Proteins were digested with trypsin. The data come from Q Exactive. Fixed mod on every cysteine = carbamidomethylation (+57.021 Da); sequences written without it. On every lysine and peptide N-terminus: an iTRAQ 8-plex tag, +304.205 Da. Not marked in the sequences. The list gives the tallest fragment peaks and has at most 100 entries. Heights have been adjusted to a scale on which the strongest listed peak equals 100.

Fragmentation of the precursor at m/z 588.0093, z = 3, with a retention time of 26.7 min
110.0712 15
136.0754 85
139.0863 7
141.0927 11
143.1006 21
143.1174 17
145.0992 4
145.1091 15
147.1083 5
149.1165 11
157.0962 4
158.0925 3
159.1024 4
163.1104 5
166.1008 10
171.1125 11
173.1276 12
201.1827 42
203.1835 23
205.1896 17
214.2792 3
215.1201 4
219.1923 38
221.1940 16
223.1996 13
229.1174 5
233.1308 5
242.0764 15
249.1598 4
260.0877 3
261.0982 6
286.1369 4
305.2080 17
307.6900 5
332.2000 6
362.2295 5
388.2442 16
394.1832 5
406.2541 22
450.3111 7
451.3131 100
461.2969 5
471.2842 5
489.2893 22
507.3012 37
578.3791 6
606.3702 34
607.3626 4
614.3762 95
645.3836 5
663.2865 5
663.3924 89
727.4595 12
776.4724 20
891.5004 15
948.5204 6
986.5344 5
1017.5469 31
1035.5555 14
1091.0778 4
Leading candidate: no peptide assigned
Neutral mass: 1761.006 Da